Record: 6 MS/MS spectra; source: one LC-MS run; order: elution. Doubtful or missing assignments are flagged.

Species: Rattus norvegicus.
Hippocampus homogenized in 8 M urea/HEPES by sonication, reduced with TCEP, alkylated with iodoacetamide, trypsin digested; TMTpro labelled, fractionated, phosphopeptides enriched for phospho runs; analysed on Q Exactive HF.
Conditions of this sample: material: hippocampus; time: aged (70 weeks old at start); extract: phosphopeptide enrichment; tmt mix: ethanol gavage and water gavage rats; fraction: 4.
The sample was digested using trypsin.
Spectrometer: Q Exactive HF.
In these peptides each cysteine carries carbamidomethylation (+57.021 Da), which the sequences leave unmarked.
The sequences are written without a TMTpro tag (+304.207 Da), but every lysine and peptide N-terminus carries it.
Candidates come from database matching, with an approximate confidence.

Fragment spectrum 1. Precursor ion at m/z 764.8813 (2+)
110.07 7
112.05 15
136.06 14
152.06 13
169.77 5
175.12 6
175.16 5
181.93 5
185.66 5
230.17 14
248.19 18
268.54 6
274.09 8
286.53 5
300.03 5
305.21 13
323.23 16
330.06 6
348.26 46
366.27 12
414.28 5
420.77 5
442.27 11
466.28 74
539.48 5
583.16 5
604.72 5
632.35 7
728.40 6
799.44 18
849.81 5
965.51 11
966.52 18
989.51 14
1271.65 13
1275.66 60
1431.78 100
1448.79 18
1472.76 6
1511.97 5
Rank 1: HGASAAPS[+79.9663]PPPR
P(correct): 0.90
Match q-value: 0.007
Measured neutral mass: 1527.748 Da
Matched peaks: H immonium 110.07, y1 175.12, whole tag 305.21, a1 414.28, b1 442.27, y4 466.28, y6-H3PO4 632.35, b5 728.40, b6 799.44, b8-H3PO4 965.51, y11-H3PO4 989.51

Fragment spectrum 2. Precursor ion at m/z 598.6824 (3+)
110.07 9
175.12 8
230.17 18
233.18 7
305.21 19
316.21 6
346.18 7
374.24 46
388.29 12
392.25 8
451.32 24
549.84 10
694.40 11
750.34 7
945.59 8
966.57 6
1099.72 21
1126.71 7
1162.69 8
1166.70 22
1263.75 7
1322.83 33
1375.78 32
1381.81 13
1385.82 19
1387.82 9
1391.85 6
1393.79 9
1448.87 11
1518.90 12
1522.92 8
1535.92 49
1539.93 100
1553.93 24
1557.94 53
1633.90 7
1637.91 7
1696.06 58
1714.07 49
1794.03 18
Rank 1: S[+79.9663]PVKQDK
P(correct): 0.90
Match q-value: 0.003
Measured neutral mass: 1793.025 Da
Matched peaks: whole tag 305.21, y1 451.32, y3 694.40, y4 1126.71, y6 1322.83, prec 1794.03

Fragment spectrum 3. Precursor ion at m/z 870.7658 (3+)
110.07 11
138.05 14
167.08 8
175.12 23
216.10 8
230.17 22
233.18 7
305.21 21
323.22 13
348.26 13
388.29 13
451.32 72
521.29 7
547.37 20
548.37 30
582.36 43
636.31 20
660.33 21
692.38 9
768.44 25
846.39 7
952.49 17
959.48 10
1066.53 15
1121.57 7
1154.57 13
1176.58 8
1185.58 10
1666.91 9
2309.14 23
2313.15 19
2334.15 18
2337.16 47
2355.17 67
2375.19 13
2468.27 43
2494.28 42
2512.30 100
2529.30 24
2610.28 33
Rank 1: TDDVSEKTS[+79.9663]LADQEEVR
P(correct): 0.55
Not ruled out: TDDVSEKT[+79.9663]SLADQEEVR - 0.20; TDDVS[+79.9663]EKTSLADQEEVR - 0.15
The peaks do not settle the modification site.
Measured neutral mass: 2609.276 Da
Matched peaks (first sequence): y1 175.12, whole tag 305.21, b2 521.29, b3 636.31, y5 660.33, b7^2+ 692.38, y7 846.39, y8 959.48, b10-H3PO4 1666.91, prec 2610.28

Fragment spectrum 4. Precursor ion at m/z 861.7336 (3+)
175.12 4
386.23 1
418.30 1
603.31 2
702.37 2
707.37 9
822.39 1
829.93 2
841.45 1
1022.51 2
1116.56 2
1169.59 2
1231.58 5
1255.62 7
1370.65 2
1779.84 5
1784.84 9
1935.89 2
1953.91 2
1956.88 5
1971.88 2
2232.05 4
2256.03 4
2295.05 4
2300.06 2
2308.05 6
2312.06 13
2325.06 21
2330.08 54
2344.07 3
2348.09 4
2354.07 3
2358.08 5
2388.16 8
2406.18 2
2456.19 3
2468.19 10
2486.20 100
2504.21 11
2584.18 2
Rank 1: GVS[+79.9663]GDREENSFSLNSSISSAR
P(correct): 0.75
Not ruled out: GVSGDREENSFS[+79.9663]LNSSISSAR - 0.10
The peaks do not settle the modification site.
Measured neutral mass: 2582.179 Da
Matched peaks (first sequence): y1 175.12, y6-NH3 603.31, b5-H3PO4 702.37, y7 707.37, b8-H3PO4 1116.56, y12 1255.62

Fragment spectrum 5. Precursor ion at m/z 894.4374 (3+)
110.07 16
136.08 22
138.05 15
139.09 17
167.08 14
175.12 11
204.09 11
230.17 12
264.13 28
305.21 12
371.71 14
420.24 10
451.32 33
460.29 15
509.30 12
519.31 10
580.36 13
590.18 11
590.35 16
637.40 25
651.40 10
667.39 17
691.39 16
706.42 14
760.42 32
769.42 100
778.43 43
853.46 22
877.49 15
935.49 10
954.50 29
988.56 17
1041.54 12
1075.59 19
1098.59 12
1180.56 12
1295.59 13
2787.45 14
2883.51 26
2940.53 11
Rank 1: DVATSPISPTENNTT[+79.9663]PPDALTR
P(correct): 0.65
Not ruled out: DVATSPISPTENNT[+79.9663]TPPDALTR - 0.15; DVATSPISPT[+79.9663]ENNTTPPDALTR - 0.10
The peaks do not settle the modification site.
Measured neutral mass: 2680.290 Da
Matched peaks (first sequence): y1 175.12, whole tag 305.21, b1 420.24, y4 460.29, b2 519.31, b3 590.35, b4 691.39, b5-H2O 760.42, y7 769.42, b5 778.43, b7 988.56, b8 1075.59

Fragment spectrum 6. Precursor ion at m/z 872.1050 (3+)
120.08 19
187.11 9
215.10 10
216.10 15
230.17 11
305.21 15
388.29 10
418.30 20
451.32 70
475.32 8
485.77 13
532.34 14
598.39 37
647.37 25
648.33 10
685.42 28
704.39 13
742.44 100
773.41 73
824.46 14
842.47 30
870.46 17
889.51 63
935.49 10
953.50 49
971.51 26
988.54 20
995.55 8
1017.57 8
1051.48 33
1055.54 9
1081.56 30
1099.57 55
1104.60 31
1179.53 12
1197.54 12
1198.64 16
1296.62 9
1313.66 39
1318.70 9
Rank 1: LGGDGS[+79.9663]PTQVDVSQFGSFK
P(correct): 0.99
Measured neutral mass: 2613.293 Da
Matched peaks: F immonium 120.08, internal VS 187.11, internal VD 215.10, internal SQ 216.10, whole tag 305.21, b1 418.30, y1 451.32, b2 475.32, b3 532.34, y2 598.39, b4 647.37, y3 685.42, b5 704.39, y4 742.44, y11^2+ 773.41, b7-H3PO4 870.46, y5 889.51, y15-H3PO4^2+ 935.49, b8-H3PO4 971.51, y6 1017.57, b8-H2O 1051.48, b9-H3PO4 1099.57, y7 1104.60, b9-H2O 1179.53, b9 1197.54, b10-H3PO4 1198.64, b10 1296.62, b11-H3PO4 1313.66, y9 1318.70